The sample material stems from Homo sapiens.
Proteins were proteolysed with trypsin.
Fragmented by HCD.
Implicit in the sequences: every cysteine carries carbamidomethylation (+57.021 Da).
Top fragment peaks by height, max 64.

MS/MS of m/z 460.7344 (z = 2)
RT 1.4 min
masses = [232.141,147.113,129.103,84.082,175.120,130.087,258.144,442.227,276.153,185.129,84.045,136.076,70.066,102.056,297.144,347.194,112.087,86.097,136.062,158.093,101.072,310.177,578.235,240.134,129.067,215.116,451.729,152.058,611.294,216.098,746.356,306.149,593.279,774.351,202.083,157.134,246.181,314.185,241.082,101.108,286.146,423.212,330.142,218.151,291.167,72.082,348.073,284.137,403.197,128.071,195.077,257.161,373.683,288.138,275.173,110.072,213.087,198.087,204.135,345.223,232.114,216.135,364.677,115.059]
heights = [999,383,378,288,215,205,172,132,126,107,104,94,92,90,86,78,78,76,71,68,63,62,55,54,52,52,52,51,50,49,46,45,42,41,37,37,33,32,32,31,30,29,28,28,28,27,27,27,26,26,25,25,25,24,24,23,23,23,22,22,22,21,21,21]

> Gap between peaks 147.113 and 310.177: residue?
That is a gap of 163.064, so it matches tyrosine (Y) (residue mass 163.063).

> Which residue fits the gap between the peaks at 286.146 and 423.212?
The spacing comes out at 137.066. That corresponds to histidine (H), residue mass 137.059.

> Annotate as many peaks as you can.
- y1+ +K, 147.113
- y2+ +Y, 310.177
- b2+ +RE, 286.146
- b3+ +H, 423.212
- b5+ +TS, 611.294
- b5++, 306.149
- b6+ +Y, 774.351
- y1-H2O+, 129.103
- y1-NH3+, 130.087
- y6-H2O+, 746.356
- y6-H2O++, 373.683
- b5-H2O+, 593.279
- b5-H2O++, 297.144
- precursor-H2O++, 451.729
- Imm-E-H2O, 84.045
- Imm-K-NH3, 84.082
- Imm-K, 101.108
- Imm-E, 102.056
- Imm-H, 110.072
- Imm-R-NH3, 112.087
- Imm-Y, 136.076

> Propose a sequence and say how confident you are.
REHTSYK (confidence 0.95)